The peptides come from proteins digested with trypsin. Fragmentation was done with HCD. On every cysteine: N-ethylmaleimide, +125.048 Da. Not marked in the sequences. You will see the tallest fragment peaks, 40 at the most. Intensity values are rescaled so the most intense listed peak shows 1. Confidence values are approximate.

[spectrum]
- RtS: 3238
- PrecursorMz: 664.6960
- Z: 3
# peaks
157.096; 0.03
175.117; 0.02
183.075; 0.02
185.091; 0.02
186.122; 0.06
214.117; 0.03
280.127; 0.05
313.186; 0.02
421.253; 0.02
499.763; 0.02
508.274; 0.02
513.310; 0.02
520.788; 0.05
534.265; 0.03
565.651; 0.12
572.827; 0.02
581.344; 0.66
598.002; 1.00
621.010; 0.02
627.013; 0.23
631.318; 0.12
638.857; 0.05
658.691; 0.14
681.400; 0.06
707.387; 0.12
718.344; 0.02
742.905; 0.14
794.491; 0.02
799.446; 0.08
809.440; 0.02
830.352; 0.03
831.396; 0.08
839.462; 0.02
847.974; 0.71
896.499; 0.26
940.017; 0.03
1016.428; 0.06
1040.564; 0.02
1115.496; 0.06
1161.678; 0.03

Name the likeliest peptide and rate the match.
1. [Acetyl]-ASPPLAHDPNRIPAPLQR	very high

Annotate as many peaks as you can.
| m/z | ion |
|---|---|
| 157.096 | int(SP-CO) |
| 175.117 | y_1 |
| 183.075 | b_2-H2O |
| 185.091 | int(SP) |
| 280.127 | b_3-H2O |
| 508.274 | b_5 |
| 513.310 | y_4 |
| 534.265 | int(PLAHD) |
| 565.651 | y_15+++ |
| 572.827 | y_10-NH3++ |
| 581.344 | y_10++ |
| 598.002 | y_16+++ |
| 627.013 | y_17+++ |
| 631.318 | int(PPLAHD) |
| 638.857 | y_11++ |
| 658.691 | p-H2O+++ |
| 681.400 | y_6 |
| 707.387 | y_12++ |
| 742.905 | y_13++ |
| 794.491 | y_7 |
| 799.446 | y_14++ |
| 831.396 | b_8 |
| 839.462 | y_15-NH3++ |
| 847.974 | y_15++ |
| 896.499 | y_16++ |
| 940.017 | y_17++ |
| 1161.678 | y_10 |